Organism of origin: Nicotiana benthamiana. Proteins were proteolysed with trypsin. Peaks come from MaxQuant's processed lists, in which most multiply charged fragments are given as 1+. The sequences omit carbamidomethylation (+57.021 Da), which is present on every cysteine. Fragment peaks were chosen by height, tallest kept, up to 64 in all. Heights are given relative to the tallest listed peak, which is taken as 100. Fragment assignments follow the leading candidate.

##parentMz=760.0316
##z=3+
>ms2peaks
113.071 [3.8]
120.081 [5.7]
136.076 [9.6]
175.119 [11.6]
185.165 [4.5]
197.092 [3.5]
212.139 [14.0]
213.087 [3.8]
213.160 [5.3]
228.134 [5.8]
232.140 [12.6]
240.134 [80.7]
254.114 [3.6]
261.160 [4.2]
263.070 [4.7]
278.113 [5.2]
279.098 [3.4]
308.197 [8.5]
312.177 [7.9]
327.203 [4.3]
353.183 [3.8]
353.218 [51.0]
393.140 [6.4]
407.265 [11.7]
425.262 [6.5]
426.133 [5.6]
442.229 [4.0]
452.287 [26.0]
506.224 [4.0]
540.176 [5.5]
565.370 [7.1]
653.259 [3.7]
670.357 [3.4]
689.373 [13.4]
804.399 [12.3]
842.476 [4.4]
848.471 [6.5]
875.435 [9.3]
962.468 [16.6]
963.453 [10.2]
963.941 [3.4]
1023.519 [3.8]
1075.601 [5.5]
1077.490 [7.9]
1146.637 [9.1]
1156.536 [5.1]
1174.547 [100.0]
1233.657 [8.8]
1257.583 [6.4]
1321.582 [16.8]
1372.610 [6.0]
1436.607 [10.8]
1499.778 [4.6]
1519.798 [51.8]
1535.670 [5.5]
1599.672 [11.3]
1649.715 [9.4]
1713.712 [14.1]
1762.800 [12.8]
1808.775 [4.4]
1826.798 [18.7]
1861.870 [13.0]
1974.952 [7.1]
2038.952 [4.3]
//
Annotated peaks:
y(1) 175.119
y(2) 312.177
y(3) 425.262
y(5) 689.373
y(6) 804.399
y(7) 875.435
y(8) 962.468
y(9) 1077.490
y(10) 1174.547
y(11) 1321.582
y(12) 1436.607
y(13) 1599.672
y(14) 1713.712
y(15) 1826.798
y(17) 2038.952
b(2) 240.134
b(3) 353.218
b(4) 452.287
b(5) 565.370
b(7) 842.476
y(10)-18 1156.536
y(11)-64 1257.583
y(12)-64 1372.610
y(13)-64 1535.670
y(14)-64 1649.715
y(15)-64 1762.800
y(15)-18 1808.775
y(16)-64 1861.870
y(17)-64 1974.952
a(2) 212.139
internal IV-28 185.165
internal PD 213.087
internal IV 213.160
internal NI 228.134
internal DM(+15.99) 263.070
internal NY 278.113
internal YD 279.098
internal NIV 327.203
internal NYD 393.140
internal YDM(+15.99) 426.133
internal INYD 506.224
internal NYDM(+15.99) 540.176
Y immonium 136.076
Sequence: (+26.02)-VNIVINYDM(+15.99)PDSADTYLHR
ID confidence: high, 90%
Modified residues: an acetaldehyde adduct on the N-terminus and oxidation on M9
Error: -0.3 ppm
Share of listed intensity explained: 77%
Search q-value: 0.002